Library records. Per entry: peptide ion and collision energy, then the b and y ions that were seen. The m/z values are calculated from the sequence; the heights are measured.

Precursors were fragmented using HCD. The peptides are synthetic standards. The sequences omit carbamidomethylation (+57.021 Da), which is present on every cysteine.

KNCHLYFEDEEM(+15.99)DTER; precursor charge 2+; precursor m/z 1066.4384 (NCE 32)
405.209 -> 100 = y3, 653.319 -> 97 = b5, 1479.558 -> 79 = y11, 540.235 -> 77 = b4, 1316.495 -> 55 = y10, 816.382 -> 54 = b6,
175.119 -> 48 = y1, 1592.642 -> 35 = y12, 925.357 -> 30 = y7, 1040.384 -> 28 = y8, 1169.426 -> 26 = y9, 403.176 -> 25 = b3,
1207.520 -> 23 = b9, 963.451 -> 19 = b7, 945.369 -> 18 = y14++, 1092.493 -> 18 = b8, 1729.701 -> 17 = y13, 520.236 -> 16 = y4,
667.272 -> 15 = y5, 796.314 -> 12 = y6, 865.354 -> 11 = y13++, 304.162 -> 9 = y2

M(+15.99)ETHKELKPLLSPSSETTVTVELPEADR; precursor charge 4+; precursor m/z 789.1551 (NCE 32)
587.278 -> 100 = y5, 829.405 -> 55 = y7, 175.119 -> 43 = y1, 1029.521 -> 39 = y9, 700.362 -> 31 = y6, 1013.508 -> 27 = b8,
1013.512 -> 27 = b18++, 912.464 -> 24 = b16++, 928.473 -> 22 = y8, 294.143 -> 21 = y5++, 962.988 -> 19 = b17++, 361.183 -> 15 = y3,
847.943 -> 12 = b15++, 712.384 -> 11 = b12++, 642.328 -> 11 = b17+++, 643.287 -> 9 = b5, 507.258 -> 9 = b8++, 515.192 -> 8 = b4

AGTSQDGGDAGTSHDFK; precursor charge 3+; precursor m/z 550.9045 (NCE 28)
711.300 -> 100 = y14++, 603.755 -> 66 = y12++, 294.181 -> 52 = y2, 667.784 -> 50 = y13++, 546.241 -> 48 = y11++, 791.368 -> 34 = y7,
230.114 -> 26 = b3, 147.113 -> 24 = y1, 633.299 -> 22 = y5, 129.066 -> 21 = b2, 761.824 -> 21 = y15++, 431.706 -> 18 = y8++,
790.335 -> 17 = y16++, 862.405 -> 16 = y8, 396.188 -> 13 = y7++, 517.731 -> 13 = y10++, 367.677 -> 8 = y6++

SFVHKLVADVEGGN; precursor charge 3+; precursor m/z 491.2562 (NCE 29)
133.061 -> 100 = y1, 499.277 -> 47 = b9++, 548.811 -> 38 = b10++, 235.108 -> 22 = b2, 190.082 -> 15 = y2, 613.332 -> 11 = b11++,
811.482 -> 11 = b7, 641.843 -> 10 = b12++, 471.235 -> 10 = b4, 882.520 -> 9 = b8, 599.330 -> 9 = b5, 997.547 -> 8 = b9,
1096.615 -> 7 = b10, 670.354 -> 6 = b13++, 247.104 -> 6 = y3, 441.763 -> 6 = b8++, 406.245 -> 5 = b7++, 334.176 -> 5 = b3,
712.414 -> 4 = b6

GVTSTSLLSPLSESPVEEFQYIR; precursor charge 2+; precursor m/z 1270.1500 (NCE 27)
1693.843 -> 100 = y14, 1780.875 -> 43 = y15, 1180.600 -> 39 = y9, 1267.632 -> 32 = y10, 846.457 -> 21 = b9, 1396.674 -> 20 = y11,
759.425 -> 18 = b8, 1483.706 -> 17 = y12, 855.436 -> 13 = y6, 646.341 -> 13 = b7, 175.119 -> 11 = y1, 847.425 -> 10 = y14++,
890.941 -> 10 = y15++, 1893.959 -> 9 = y16, 726.393 -> 7 = y5, 288.203 -> 7 = y2

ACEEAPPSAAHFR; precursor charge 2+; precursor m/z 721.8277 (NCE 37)
882.458 -> 100 = y8, 785.405 -> 30 = y7, 232.075 -> 24 = b2, 953.495 -> 22 = y9, 441.733 -> 20 = y8++, 393.206 -> 12 = y7++,
361.118 -> 11 = b3, 1082.538 -> 10 = y10, 1211.580 -> 10 = y11, 490.160 -> 8 = b4, 688.353 -> 8 = y6, 175.119 -> 6 = y1,
459.246 -> 6 = y3, 530.283 -> 5 = y4, 601.320 -> 5 = y5, 322.187 -> 5 = y2, 344.680 -> 1 = y6++, 561.197 -> 1 = b5

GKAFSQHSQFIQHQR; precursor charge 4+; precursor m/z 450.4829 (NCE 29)
538.603 -> 100 = y13+++, 440.236 -> 44 = y3, 568.295 -> 43 = y4, 514.924 -> 43 = y12+++, 698.347 -> 40 = y11++, 590.802 -> 33 = y9++,
186.124 -> 32 = b2, 522.273 -> 27 = y8++, 465.901 -> 22 = y11+++, 559.773 -> 20 = b10++, 394.204 -> 17 = y9+++, 303.178 -> 16 = y2,
486.238 -> 13 = b9++, 681.379 -> 7 = y5, 771.882 -> 7 = y12++, 220.622 -> 7 = y3++, 175.119 -> 7 = y1, 257.161 -> 7 = b3,
414.727 -> 6 = y6++, 378.693 -> 6 = b7++, 828.448 -> 5 = y6, 616.315 -> 5 = b11++, 478.757 -> 5 = y7++, 619.320 -> 4 = b6,
542.271 -> 4 = b14+++, 341.193 -> 4 = y5++, 654.831 -> 3 = y10++, 1043.538 -> 3 = y8, 422.209 -> 3 = b8++, 956.506 -> 2 = y7,
436.890 -> 2 = y10+++, 404.229 -> 2 = b4, 491.261 -> 2 = b5

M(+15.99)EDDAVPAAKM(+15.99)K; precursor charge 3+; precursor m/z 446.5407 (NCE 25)
331.189 -> 100 = y6++, 661.370 -> 47 = y6, 578.176 -> 37 = b5, 531.268 -> 10 = y10++, 564.317 -> 8 = y5, 380.723 -> 7 = y7++,
493.280 -> 7 = y4, 507.139 -> 6 = b4, 677.245 -> 6 = b6, 277.085 -> 4 = b2, 595.790 -> 4 = y11++, 473.755 -> 3 = y9++,
392.112 -> 3 = b3, 416.241 -> 3 = y8++, 422.243 -> 2 = y3, 294.148 -> 2 = y2, 282.662 -> 1 = y5++, 147.113 -> 1 = y1,
247.144 -> 1 = y4++, 760.439 -> 1 = y7, 831.476 -> 1 = y8, 596.255 -> 1 = b11++, 845.335 -> 1 = b8, 211.625 -> 1 = y3++

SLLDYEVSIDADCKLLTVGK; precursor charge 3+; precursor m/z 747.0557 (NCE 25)
1020.525 -> 100 = b9, 1020.022 -> 89 = y18++, 963.480 -> 79 = y17++, 201.123 -> 58 = b2, 905.966 -> 45 = y16++, 824.435 -> 36 = y15++,
710.379 -> 28 = y13++, 759.913 -> 26 = y14++, 314.207 -> 12 = b3, 429.234 -> 10 = b4, 1419.751 -> 6 = y13, 204.134 -> 6 = y2,
1219.635 -> 6 = y11, 147.113 -> 6 = y1, 610.321 -> 5 = y11++, 666.863 -> 5 = y12++, 404.250 -> 4 = y4, 1104.608 -> 4 = y10,
592.298 -> 4 = b5, 721.340 -> 4 = b6, 303.203 -> 3 = y3, 820.409 -> 3 = b7, 918.544 -> 3 = y8, 1033.571 -> 2 = y9,
1332.719 -> 2 = y12, 517.334 -> 2 = y5, 1076.564 -> 2 = y19++, 459.776 -> 2 = y8++, 552.808 -> 2 = y10++

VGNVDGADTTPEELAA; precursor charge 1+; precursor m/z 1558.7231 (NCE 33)
629.314 -> 100 = y6, 271.140 -> 86 = b3, 485.235 -> 54 = b5, 613.294 -> 40 = b7, 728.321 -> 40 = b8, 370.208 -> 34 = b4,
930.416 -> 22 = b10, 829.369 -> 18 = b9, 542.257 -> 15 = b6, 161.092 -> 8 = y2, 403.219 -> 6 = y4

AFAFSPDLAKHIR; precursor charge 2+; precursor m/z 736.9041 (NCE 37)
219.113 -> 100 = b2, 949.558 -> 88 = y8, 1036.590 -> 52 = y9, 290.150 -> 44 = b3, 624.394 -> 25 = y5, 1183.658 -> 25 = y10,
175.119 -> 23 = y1, 475.283 -> 22 = y8++, 425.262 -> 18 = y3, 852.505 -> 17 = y7, 1254.695 -> 15 = y11, 553.357 -> 13 = y4,
518.799 -> 11 = y9++, 288.203 -> 7 = y2, 426.756 -> 6 = y7++, 369.243 -> 4 = y6++, 627.851 -> 2 = y11++

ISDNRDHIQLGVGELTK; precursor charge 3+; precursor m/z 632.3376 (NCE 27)
540.265 -> 100 = b9++, 767.884 -> 71 = b14++, 838.380 -> 69 = b7, 147.113 -> 65 = y1, 816.483 -> 63 = y8, 703.398 -> 58 = y7,
891.461 -> 57 = y16++, 419.694 -> 47 = b7++, 625.318 -> 43 = b11++, 596.807 -> 40 = b10++, 201.123 -> 40 = b2, 824.426 -> 37 = b15++,
944.541 -> 36 = y9, 476.236 -> 28 = b8++, 248.160 -> 27 = y2, 874.950 -> 27 = b16++, 847.945 -> 23 = y15++, 951.464 -> 23 = b8,
547.309 -> 19 = y5, 646.377 -> 13 = y6, 701.321 -> 12 = b6, 361.245 -> 11 = y3, 316.150 -> 9 = b3

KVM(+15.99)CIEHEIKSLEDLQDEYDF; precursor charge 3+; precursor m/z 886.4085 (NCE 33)
166.086 -> 100 = y1, 281.113 -> 94 = y2, 522.236 -> 48 = b8++, 864.918 -> 40 = b14++, 807.405 -> 38 = b13++, 921.460 -> 38 = b15++,
457.715 -> 29 = b7++, 1156.549 -> 24 = b9, 1043.003 -> 20 = b17++, 777.363 -> 20 = b6, 578.778 -> 16 = b9++, 1107.525 -> 16 = b18++,
985.490 -> 13 = b16++, 642.826 -> 11 = b10++, 914.422 -> 11 = b7, 648.321 -> 10 = b5, 375.206 -> 10 = b3, 444.177 -> 9 = y3,
742.884 -> 9 = b12++, 228.171 -> 8 = b2, 535.237 -> 5 = b4

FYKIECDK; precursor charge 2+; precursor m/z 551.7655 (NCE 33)
664.297 -> 100 = y5, 792.392 -> 98 = y6, 551.213 -> 49 = y4, 396.700 -> 48 = y6++, 422.170 -> 37 = y3, 478.231 -> 34 = y7++,
955.455 -> 19 = y7, 147.113 -> 15 = y1, 311.139 -> 13 = b2, 262.140 -> 13 = y2, 439.234 -> 5 = b3, 681.361 -> 3 = b5,
841.391 -> 1 = b6